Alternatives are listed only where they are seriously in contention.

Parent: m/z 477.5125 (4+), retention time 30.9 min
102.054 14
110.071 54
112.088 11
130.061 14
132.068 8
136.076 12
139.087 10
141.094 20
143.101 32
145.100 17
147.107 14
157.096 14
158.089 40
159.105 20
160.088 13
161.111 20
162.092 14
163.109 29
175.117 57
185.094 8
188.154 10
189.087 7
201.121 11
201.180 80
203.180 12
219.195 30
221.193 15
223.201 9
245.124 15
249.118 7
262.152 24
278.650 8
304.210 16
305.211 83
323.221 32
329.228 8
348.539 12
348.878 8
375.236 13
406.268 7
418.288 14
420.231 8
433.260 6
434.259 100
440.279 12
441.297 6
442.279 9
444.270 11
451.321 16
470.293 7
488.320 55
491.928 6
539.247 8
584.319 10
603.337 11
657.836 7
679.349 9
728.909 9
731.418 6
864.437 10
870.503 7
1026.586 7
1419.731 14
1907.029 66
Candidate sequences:
  (itraq8)-EVSEDRRQDLLSR (almost certain, 99%)
Mods: an iTRAQ 8-plex tag on the N-terminus
Calculated mass: 1906.0175 Da
Error: +1.8 ppm
Share of listed intensity explained: 42%
Backbone bonds with an ion: 8 of 12
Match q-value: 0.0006
Protein's organism: Homo sapiens
Precursor neutral mass: 1906.021 Da
Annotated peaks: immonium E at 102.05 | immonium R-17 at 112.09 | y1 at 175.12 | y2-17 at 245.12 | y2 at 262.15 | tag ion at 305.21 | y8(3+) at 348.54 | y3 at 375.24 | a1 at 406.27 | b1 at 434.26 | y4 at 488.32 | y12(3+) at 491.93 | y5 at 603.34 | y11-17(2+) at 679.35 | y6 at 731.42 | b5 at 864.44 | y8-17 at 1026.59 | b9 at 1419.73 | precursor at 1907.03

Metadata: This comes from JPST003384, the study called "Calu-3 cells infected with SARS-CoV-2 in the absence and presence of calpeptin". Sample origin: Homo sapiens. Recorded for this sample: strain: Calu-3; material: cells. The proteins underwent trypsin digestion. Instrument | TripleTOF 5600.